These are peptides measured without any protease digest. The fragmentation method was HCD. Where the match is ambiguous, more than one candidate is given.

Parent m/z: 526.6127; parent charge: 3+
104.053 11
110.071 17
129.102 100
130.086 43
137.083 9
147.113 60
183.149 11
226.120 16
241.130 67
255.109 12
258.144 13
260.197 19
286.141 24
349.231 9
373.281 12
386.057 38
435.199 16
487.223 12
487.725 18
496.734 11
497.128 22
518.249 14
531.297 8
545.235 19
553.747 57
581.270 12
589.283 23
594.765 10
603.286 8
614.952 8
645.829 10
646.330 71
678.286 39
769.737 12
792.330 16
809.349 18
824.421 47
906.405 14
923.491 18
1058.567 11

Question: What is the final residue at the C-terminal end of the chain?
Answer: Lysine, symbol K.

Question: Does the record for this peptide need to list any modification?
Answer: None.

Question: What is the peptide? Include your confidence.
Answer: RDYQDNKADVILK
Reliability: 0.99

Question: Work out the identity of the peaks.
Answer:
- y1 +K, 147.11
- y2 +L, 260.20
- y3 +I, 373.28
- b3 +RDY, 435.20
- b5 +QD, 678.29
- b6 +N, 792.33
- b9(2+) +KAD, 553.75
- b10(2+) +V, 603.29
- y1-H2O, 129.10
- y1-NH3, 130.09
- b2-NH3, 255.11
- b8-H2O(2+), 487.22
- b8-NH3(2+), 487.73
- b9-NH3(2+), 545.24
- b10-NH3(2+), 594.77
- internal ADV, 286.14

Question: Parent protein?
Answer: Eukaryotic translation initiation factor 1A, Y-chromosomal (EIF1AY, O14602), residues 82 to 94; the same sequence is also encoded elsewhere (other genes: 1).

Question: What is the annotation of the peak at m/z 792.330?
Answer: mz=792.330; ion=b6; description=the first 6 residues (RDYQDN), charge 1+